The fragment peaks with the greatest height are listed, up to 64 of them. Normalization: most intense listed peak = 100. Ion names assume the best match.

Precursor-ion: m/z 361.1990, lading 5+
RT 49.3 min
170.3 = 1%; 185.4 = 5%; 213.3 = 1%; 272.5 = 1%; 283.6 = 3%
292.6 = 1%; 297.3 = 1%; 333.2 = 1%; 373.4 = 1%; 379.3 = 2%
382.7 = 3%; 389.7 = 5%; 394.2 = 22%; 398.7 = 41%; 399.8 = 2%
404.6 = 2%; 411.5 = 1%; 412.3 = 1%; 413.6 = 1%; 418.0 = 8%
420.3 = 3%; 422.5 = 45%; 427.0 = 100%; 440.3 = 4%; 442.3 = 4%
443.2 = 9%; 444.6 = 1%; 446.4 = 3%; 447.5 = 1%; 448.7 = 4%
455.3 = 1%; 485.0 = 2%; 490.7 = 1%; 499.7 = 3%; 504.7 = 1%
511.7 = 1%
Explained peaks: y4 at 446.4, y7++ +LVH at 398.7, b4 at 440.3, b7-H2O++ at 394.2, y4 isotope at 447.5
Best candidate: VLARLDHDSLVHSSPR
Probability: 98%
Theoretical neutral mass: 1800.9595 Da; Precursor mass error: -0.5 ppm; Intensity explained: 25%; Backbone bonds with an ion: 3 of 15; Organism: Bos taurus; Observed mass: 1800.959 Da

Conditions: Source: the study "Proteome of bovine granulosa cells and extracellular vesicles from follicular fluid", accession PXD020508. The sample comes from Bos taurus. Recorded for this sample: material: follicular fluid extracellular vesicles; setting: small antral follicles 3-6 mm; extract: SDS-PAGE 10 bands, in-gel trypsin digest. Proteolytic enzyme: trypsin. The experiment used LTQ Orbitrap Velos as its mass spectrometer. Fragment tolerance: 0.5 m/z.